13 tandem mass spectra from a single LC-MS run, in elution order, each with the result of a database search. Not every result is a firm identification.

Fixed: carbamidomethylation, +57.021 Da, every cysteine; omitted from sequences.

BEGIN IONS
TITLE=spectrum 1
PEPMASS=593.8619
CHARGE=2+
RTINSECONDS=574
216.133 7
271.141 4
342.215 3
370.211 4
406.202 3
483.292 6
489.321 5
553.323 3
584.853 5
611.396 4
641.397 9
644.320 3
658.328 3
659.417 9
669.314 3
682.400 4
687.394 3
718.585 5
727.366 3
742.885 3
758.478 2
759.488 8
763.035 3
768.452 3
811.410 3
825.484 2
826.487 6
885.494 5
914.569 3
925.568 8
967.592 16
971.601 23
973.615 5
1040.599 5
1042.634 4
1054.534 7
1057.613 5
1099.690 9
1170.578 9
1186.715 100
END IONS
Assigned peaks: 659.417 = y6, 758.478 = y7 +V, 914.569 = y9 +GV, 971.601 = y10 +G, 1099.690 = y11 +K, 216.133 = b2 +SK, 925.568 = b10, 1040.599 = b11 +D, 641.397 = y6-18, 584.853 = parent-18(2+), 1186.715 = parent, 342.215 = int KGGV
Peptide call: SKGGVVGIKVDK, probability 99%
Bonds covered: 7 of 11
Organism: Homo sapiens

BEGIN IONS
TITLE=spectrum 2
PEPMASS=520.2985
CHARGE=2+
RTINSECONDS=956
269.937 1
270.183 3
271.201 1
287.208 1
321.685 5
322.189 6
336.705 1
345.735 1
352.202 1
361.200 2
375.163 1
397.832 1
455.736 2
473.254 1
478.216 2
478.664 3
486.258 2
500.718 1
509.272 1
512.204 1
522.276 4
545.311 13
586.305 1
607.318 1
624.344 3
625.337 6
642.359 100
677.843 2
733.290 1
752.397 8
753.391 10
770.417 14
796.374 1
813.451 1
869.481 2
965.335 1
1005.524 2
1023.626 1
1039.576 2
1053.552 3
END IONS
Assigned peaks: 545.311 = y5, 642.359 = y6 +P, 321.685 = y6(2+), 752.397 = b8, 624.344 = y6-18, 625.337 = y6-17, 509.272 = int PKPGE
Peptide call: TAPKPGEAIR, probability 85%; else another sequence or form, probability 15%
Bonds covered: 3 of 9
Organism: Homo sapiens

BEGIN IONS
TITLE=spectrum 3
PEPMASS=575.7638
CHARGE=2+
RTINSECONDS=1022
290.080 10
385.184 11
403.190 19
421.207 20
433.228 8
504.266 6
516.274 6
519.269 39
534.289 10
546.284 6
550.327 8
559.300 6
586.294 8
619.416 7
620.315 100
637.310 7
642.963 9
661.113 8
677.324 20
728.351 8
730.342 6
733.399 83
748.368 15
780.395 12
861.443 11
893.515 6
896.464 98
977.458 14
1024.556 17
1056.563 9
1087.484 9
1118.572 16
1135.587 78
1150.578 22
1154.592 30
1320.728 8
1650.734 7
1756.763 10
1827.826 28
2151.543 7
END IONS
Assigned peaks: 677.324 = y6, 748.368 = y7 +A, 861.443 = y8 +I, 290.080 = b2 +CE, 730.342 = y7-18
Peptide call: CEIAGWGETK, probability 90%
Bonds covered: 3 of 9

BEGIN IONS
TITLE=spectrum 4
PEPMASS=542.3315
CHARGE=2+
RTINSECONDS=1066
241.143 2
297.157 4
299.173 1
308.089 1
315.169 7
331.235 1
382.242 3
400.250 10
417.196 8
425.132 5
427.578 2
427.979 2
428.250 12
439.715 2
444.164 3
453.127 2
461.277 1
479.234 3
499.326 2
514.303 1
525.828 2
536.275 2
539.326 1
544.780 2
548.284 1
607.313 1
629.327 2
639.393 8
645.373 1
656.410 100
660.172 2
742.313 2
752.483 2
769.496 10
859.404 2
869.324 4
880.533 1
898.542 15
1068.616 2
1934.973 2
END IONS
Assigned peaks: 656.410 = y6, 769.496 = y7 +I, 898.542 = y8 +E, 315.169 = b3 +GKE, 428.250 = b4 +I, 639.393 = y6-17, 880.533 = y8-18, 297.157 = b3-18
Peptide call: GKEIPLASLR, probability 90%
Bonds covered: 3 of 9
Organism: Homo sapiens

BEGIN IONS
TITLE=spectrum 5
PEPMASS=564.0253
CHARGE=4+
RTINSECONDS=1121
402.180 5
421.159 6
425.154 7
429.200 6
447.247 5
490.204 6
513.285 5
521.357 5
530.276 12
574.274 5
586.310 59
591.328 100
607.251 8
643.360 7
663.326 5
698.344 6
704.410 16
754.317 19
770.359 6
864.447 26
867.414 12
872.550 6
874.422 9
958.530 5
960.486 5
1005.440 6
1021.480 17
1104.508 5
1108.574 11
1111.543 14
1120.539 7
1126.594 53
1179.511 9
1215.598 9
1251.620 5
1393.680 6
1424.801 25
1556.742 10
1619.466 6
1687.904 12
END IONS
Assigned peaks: 586.310 = y4, 1021.480 = y7 +FCQ, 1120.539 = y8 +V, 530.276 = b4, 643.360 = b5 +L, 1005.440 = b8 +SCD, 770.359 = b12(2+), 1215.598 = b10-17, 402.180 = int YTH
Peptide call: KYTHLSCDKVFCQPWQR, probability 90%
Bonds covered: 7 of 16
Organism: Homo sapiens

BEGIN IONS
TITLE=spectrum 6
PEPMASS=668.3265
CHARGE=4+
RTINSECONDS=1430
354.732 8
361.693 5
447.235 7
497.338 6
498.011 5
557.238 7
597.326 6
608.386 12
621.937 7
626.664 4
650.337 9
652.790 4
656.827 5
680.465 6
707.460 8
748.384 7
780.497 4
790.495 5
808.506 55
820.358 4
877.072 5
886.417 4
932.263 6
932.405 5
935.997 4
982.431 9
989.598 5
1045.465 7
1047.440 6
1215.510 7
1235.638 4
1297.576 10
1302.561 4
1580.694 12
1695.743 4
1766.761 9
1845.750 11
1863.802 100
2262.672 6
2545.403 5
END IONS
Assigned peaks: 447.235 = y5, 982.431 = y19(2+), 608.386 = b5, 707.460 = b6 +V, 808.506 = b7 +T, 1845.750 = y18-17, 790.495 = b7-18
Peptide call: LRIPQVTPADSGEYVCHVSNGAGSR, probability 60%; else another sequence or form, probability 40%

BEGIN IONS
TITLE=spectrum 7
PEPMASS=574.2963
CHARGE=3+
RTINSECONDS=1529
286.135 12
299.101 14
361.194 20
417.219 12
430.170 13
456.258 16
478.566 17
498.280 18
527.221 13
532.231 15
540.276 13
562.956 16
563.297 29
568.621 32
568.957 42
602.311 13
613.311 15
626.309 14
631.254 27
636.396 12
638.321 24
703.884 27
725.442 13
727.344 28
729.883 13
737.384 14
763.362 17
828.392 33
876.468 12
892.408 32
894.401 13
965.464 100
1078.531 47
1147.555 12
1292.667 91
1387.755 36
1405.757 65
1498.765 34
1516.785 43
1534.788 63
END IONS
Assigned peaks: 361.194 = y2 +WR, 1292.667 = y11, 1405.757 = y12 +L, 1534.788 = y13 +E, 540.276 = b10(2+), 1147.555 = y10-17, 638.321 = y11-17(2+), 1387.755 = y12-18, 1516.785 = y13-18, 568.621 = parent-17(3+), 568.957 = parent-17(3+) M+1
Peptide call: GEELKGHNTLPSPWR, probability 90%
Bonds covered: 5 of 14
Organism: Homo sapiens

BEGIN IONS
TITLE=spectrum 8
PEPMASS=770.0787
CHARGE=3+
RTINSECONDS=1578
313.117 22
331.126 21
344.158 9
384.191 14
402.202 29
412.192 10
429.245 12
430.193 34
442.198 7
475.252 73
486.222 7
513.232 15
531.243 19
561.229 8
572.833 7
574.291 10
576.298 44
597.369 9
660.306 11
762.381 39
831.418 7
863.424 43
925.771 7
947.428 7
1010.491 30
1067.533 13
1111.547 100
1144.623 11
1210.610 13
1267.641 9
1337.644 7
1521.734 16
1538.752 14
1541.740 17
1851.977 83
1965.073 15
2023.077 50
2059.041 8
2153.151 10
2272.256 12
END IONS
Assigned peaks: 597.369 = y6, 572.833 = y10(2+), 1851.977 = y16, 1965.073 = y17 +I, 344.158 = b4
Peptide call: ASQGISSYLAWYQQKPGKAPK, probability 60%; else another sequence or form, probability 40%
Apparently also in the isolation window: DASGVTFTWTPSSGK, charge 2, m/z 770.87; its peaks: 331.126 = b4, 430.193 = b5, 475.252 = y5, 531.243 = b6, 576.298 = y6, 762.381 = y7, 863.424 = y8, 1111.547 = y10, 1210.610 = y11, 1267.641 = y12

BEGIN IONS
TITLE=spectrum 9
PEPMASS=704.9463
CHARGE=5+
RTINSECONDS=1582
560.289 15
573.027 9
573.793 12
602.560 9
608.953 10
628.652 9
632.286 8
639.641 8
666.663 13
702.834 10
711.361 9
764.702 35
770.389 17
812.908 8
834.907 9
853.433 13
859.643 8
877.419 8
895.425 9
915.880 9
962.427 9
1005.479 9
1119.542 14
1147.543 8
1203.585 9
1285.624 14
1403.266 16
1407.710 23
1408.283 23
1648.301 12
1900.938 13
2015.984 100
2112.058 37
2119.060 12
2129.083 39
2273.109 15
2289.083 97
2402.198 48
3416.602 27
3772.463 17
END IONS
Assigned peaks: 770.389 = y6, 1900.938 = y16, 2015.984 = y17 +D, 2129.083 = y18 +L, 2289.083 = y19 +C, 2402.198 = y20 +L, 877.419 = b7, 1119.542 = b9 +EL, 2112.058 = y18-17
Peptide call: NLNEKDYELLCLDGTRKPVEEYANCHLAR, probability 60%; else another sequence or form, probability 40%

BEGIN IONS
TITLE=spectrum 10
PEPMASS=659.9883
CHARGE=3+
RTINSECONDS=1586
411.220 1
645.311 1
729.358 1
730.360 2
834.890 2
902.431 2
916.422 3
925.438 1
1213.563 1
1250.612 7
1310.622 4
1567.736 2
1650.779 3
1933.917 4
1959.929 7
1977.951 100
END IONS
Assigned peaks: 411.220 = y3 +TYK, 729.358 = b7, 1310.622 = b11, 1567.736 = b13 +WA, 834.890 = b14(2+) +T, 916.422 = b15(2+) +Y, 902.431 = y15-18(2+), 1650.779 = b14-18, 1977.951 = parent
Peptide call: RVDGSVDFYRDWATYK, probability 90%
Bonds covered: 5 of 15
Organism: Homo sapiens

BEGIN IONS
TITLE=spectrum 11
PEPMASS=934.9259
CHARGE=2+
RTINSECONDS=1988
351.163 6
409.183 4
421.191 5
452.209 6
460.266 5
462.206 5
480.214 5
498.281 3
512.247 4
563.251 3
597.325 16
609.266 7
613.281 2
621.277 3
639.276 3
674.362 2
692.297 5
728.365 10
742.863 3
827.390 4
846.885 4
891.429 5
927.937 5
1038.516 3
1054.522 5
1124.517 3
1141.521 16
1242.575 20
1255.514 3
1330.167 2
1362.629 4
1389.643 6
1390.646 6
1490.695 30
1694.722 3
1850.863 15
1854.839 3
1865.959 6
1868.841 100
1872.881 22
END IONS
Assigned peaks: 460.266 = y3 +WVR, 597.325 = y4 +H, 728.365 = y5 +M, 891.429 = y6 +Y, 1141.521 = y8 +SY, 1242.575 = y9 +T, 1389.643 = y10 +F, 1490.695 = y11 +T, 827.390 = y12(2+) +Y, 480.214 = b5, 1694.722 = b14, 613.281 = y9-17(2+), 846.885 = y13-18(2+), 462.206 = b5-18, 609.266 = b6-18, 1868.841 = parent, 1390.646 = y10 M+1
Peptide call: ASGYTFTSYYMHWVR, probability 99%
Bonds covered: 10 of 14
Organism: Homo sapiens

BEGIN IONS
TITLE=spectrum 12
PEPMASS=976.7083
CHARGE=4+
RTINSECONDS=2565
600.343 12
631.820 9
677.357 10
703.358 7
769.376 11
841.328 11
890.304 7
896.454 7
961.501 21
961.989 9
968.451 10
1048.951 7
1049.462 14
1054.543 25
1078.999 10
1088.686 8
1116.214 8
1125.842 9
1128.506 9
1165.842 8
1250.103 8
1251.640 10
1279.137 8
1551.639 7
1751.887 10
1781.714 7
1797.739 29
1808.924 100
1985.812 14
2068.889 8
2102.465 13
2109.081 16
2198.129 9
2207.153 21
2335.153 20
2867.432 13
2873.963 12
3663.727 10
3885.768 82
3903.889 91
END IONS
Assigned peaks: 600.343 = y5, 631.820 = y11(2+), 769.376 = y13(2+) +FQ, 1751.887 = y15 +TL, 1808.924 = y16 +G, 961.501 = y17(2+) +L, 1054.543 = y18(2+) +W, 703.358 = y18(3+), 2207.153 = y19 +V, 1250.103 = y21(2+) +YE, 2867.432 = y25, 890.304 = b7, 896.454 = y16-17(2+)
Peptide call: [-17.0265]-QCFSSCHM[+15.9949]PLTGYEVWLGTLFQNPQHGEPSLQR, probability 90%
Bonds covered: 11 of 32
Organism: Homo sapiens

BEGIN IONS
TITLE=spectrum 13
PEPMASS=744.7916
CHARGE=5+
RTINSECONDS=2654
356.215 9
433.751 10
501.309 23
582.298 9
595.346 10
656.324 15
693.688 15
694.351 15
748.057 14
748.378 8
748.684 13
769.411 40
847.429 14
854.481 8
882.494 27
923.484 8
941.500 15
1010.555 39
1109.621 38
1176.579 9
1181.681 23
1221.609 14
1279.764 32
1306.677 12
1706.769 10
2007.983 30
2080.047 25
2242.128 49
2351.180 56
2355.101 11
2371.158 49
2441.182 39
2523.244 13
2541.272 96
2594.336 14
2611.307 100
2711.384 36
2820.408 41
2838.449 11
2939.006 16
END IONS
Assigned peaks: 501.309 = y4, 582.298 = y9(2+), 2007.983 = y16, 693.688 = y17(3+) +A, 2242.128 = y18 +Y, 2441.182 = y20 +AQ, 847.429 = y21(3+) +V, 2611.307 = y22 +A, 2838.449 = y24 +QV, 356.215 = b3 +LEI, 656.324 = b6 +GQD, 769.411 = b7 +L, 882.494 = b8 +I, 1010.555 = b9 +Q, 1109.621 = b10 +V, 1176.579 = y19-18(2+), 2523.244 = y21-17, 2820.408 = y24-18
Peptide call: LEIGQDLIQVAVAQYADTVRPEFYFNTHPTKR, probability 90%
Bonds covered: 13 of 31
Organism: Homo sapiens

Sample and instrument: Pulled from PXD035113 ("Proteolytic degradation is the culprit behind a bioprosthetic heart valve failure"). The analysed material came from Homo sapiens. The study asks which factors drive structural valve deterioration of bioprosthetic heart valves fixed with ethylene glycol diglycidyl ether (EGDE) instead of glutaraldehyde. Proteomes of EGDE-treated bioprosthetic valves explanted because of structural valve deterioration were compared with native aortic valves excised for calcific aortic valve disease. For digestion, trypsin was used. The data come from maXis.